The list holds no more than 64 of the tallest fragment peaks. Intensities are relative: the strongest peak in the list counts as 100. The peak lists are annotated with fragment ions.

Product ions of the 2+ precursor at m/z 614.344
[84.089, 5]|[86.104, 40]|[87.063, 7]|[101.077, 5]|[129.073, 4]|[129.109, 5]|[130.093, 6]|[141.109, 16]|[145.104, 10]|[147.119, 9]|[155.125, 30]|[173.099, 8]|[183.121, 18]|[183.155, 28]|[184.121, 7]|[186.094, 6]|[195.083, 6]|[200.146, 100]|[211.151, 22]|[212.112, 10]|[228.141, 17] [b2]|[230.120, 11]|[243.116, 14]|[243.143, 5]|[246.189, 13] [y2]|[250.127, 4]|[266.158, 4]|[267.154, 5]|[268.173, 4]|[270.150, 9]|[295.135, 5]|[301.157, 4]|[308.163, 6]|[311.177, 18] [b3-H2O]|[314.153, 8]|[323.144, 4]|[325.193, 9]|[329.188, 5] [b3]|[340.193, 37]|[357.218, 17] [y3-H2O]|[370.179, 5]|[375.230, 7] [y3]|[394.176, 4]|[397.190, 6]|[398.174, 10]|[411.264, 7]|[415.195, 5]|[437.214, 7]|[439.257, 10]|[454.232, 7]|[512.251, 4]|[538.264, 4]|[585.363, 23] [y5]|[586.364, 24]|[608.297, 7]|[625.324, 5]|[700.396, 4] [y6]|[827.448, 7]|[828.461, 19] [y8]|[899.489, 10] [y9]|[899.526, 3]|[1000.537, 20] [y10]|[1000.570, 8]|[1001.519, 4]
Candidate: NITAGAN(+0.98)PIEVK 99%
Modifications: deamidation on N7; Monoisotopic mass: 1226.6507 Da; Share of listed intensity explained: 20%; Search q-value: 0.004; From protein: Chaperonin GroEL (groEL, P42383); Taxon: Helicobacter pylori

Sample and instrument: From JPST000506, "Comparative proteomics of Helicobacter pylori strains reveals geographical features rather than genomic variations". Experimental condition: organism: Helicobacter pylori. Peptides were generated by digestion with trypsin.